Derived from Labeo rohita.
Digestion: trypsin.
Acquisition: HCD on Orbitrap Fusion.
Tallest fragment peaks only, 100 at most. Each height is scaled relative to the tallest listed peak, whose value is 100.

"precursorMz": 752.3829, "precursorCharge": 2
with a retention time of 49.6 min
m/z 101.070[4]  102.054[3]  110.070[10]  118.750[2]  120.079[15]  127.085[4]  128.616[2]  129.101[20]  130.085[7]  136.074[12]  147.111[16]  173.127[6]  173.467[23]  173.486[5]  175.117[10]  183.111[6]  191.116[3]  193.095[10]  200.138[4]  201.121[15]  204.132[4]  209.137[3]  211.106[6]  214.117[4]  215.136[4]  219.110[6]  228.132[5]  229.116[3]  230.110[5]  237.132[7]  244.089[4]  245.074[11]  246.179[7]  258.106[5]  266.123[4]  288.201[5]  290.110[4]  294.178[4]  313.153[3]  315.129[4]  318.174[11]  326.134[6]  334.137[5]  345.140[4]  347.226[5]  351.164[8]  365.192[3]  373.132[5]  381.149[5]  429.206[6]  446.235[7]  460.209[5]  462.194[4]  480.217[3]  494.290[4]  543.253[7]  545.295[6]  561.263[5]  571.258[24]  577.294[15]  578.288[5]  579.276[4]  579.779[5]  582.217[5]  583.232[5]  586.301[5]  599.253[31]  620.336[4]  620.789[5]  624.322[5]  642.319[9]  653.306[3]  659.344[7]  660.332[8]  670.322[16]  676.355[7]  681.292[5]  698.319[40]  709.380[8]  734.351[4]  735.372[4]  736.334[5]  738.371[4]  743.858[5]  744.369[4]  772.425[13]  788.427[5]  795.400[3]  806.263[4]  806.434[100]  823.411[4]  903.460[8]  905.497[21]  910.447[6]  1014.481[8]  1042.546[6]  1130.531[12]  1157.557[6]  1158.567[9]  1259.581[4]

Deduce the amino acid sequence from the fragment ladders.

The precursor ion (m/z 752.3829, charge 2+) has a neutral mass of 1502.751 Da.

y ladder, starting at 19.018 for water plus a proton, read from the C-terminus:
y1 147.111: +128.093 = K
y2 246.179: +99.068 = V
y3 347.226: +101.047 = T
y4 494.290: +147.064 = F
y(n) 709.380: +215.090 = a gap that fits N + T, or Q + S (order open)
y(n) 806.434: +97.054 = P
y(n) 905.497: +99.063 = V
y(n) 1042.546: +137.049 = H
Spacing between the final y ion and MH+: 461.21 = an unread stretch

The b series goes from the N-terminus, and its starting value is a proton (1.007):
b2 219.110: +218.103 = a gap that fits A + F (order open)
b3 334.137: +115.027 = D
b4 462.194: +128.057 = Q
b5 599.253: +137.059 = H
b6 698.319: +99.066 = V

Sequence with mass gaps: [218.103 Da]DQHVP[215.090 Da]FTVK.

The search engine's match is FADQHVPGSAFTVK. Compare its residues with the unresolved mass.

218.103: FA, 218.106 by calculation
215.090: GSA, 215.091 by calculation
The peptide's calculated mass is 1502.752 Da.

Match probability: 99%
What each peak is: 806.434 y8; 698.319 b6; 599.253 b5; 571.258 a5; 905.497 y9; 129.101 y1-18; 147.111 y1; 670.322 b13-18^2; 201.121 int TV; 577.294 y11-17^2; 120.079 immonium F; 110.070 immonium H; 709.380 y7; 130.085 y1-17; 237.132 int HV; 246.179 y2; 173.127 int TV-28; 183.111 int TV-18; 219.110 b2; 1042.546 y10; 681.292 b6-17; 561.263 int PGSAFT; 381.149 int DQH; 347.226 y3; 620.789 b12-18^2; 743.858 precursor-17^2; 334.137 b3; 788.427 y8-18; 101.070 immonium Q; 494.290 y4; 462.194 b4; 266.123 int QH; 244.089 int DQ; 315.129 int ADQ; 209.137 int HV-28; 365.192 int QHV; 480.217 int DQHV; 191.116 a2